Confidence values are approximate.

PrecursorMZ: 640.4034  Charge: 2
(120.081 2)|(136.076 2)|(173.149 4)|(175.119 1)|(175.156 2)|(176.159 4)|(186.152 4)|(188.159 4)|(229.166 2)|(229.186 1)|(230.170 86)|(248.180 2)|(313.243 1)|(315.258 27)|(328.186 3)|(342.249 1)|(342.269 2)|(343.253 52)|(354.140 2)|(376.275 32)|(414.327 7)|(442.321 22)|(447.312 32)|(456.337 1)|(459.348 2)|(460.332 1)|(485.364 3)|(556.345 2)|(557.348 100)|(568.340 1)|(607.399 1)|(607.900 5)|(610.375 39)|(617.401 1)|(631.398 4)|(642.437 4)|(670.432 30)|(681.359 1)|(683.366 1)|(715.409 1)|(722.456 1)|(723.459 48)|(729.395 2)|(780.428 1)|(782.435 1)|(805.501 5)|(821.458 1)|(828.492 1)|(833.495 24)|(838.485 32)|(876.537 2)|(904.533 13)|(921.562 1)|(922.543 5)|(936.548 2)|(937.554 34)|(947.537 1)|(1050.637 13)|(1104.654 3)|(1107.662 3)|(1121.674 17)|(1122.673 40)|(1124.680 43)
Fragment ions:
| m/z | ion |
|---|---|
| 136.076 | immonium Y |
| 230.170 | intact tag |
| 315.258 | a1 |
| 328.186 | int VDI |
| 343.253 | b1 |
| 376.275 | y1 |
| 414.327 | a2 |
| 442.321 | b2 |
| 447.312 | y2 |
| 557.348 | b3 |
| 610.375 | y3 |
| 631.398 | precursor-H2O^2 |
| 642.437 | a4 |
| 670.432 | b4 |
| 723.459 | y4 |
| 805.501 | a5 |
| 821.458 | y5-NH3 |
| 833.495 | b5 |
| 838.485 | y5 |
| 876.537 | a6 |
| 904.533 | b6 |
| 937.554 | y6 |
Interpretation: (+229.16)-LVDIYAK(+229.16) (99%)
Elemental formula: C55[13C]8H104N10[15N]2O15; Calculated mass: 1278.7953 Da; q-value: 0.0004; Taxon: Drosophila melanogaster; Measured neutral mass: 1278.792 Da

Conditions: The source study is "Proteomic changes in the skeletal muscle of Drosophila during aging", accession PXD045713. Source organism: Drosophila melanogaster. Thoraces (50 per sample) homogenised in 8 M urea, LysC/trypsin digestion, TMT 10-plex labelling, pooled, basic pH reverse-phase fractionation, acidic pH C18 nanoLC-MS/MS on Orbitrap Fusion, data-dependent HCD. Experimental condition: run type: fraction series; strain: w1118; material: thorax (skeletal muscle), male; mixed conditions: age 1 week and 8 weeks; fraction: 5. The proteins underwent trypsin digestion. Fragmentation was carried out by HCD, with Orbitrap Fusion as the instrument.